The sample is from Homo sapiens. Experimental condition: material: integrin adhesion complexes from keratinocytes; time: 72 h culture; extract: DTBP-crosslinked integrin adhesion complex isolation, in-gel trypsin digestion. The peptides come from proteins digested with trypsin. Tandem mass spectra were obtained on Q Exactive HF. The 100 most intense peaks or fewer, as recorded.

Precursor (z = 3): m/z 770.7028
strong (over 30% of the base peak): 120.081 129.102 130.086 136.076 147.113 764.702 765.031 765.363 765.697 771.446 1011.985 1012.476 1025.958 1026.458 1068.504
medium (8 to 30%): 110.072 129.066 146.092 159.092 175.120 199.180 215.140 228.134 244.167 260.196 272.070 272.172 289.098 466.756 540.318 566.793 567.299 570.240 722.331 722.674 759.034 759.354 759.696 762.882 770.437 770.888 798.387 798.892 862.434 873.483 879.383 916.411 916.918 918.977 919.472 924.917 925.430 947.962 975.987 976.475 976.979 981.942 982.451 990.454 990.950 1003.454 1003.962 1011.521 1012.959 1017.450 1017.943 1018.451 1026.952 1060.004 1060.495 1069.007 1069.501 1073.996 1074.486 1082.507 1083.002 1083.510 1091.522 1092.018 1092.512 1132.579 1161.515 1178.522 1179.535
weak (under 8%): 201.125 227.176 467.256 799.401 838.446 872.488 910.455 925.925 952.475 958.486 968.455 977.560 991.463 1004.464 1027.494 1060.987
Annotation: 147.113 (y1), 260.196 (y2), 466.756 (y8++), 1132.579 (y10), 566.793 (y10++), 762.882 (y14++), 798.387 (y15++), 862.434 (y16++), 918.977 (y17++), 975.987 (y18++), 1011.521 (y19++), 1091.522 (y20++), 289.098 (b2), 1178.522 (b11), 924.917 (b17++), 990.454 (b18++), 1025.958 (b19++), 1082.507 (b20++), 129.102 (y1-H2O), 130.086 (y1-NH3), 910.455 (y17-NH3++), 272.070 (b2-NH3), 570.240 (b5-NH3), 952.475 (b9-H2O), 1161.515 (b11-NH3), 916.411 (b17-NH3++), 981.942 (b18-NH3++), 1017.450 (b19-NH3++), 1073.996 (b20-NH3++), 764.702 (precursor-H2O+++), 765.031 (precursor-NH3+++), 228.134 (internal NL), 467.256 (y8++ 13C), 567.299 (y10++ 13C), 765.363 (precursor-NH3+++ 13C), 765.697 (precursor-NH3+++ 13C2), 798.892 (y15++ 13C), 799.401 (y15++ 13C2), 916.918 (b17-NH3++ 13C), 919.472 (y17++ 13C), 982.451 (b18-NH3++ 13C), 990.950 (b18++ 13C), 1017.943 (b19-NH3++ 13C), 1018.451 (b19-NH3++ 13C2), 1026.458 (b19++ 13C), 1026.952 (b19++ 13C2), 1083.002 (b20++ 13C), 1083.510 (b20++ 13C2), 1092.018 (y20++ 13C), 1092.512 (y20++ 13C2), 1179.535 (b11 13C)
Sequence: QC(+57.02)ANLQAAIADAEQRGEMALK + a sodium ion in place of a proton (+21.982 Da) (site open)
Posterior probability: 90%
Measured neutral mass: 2309.087 Da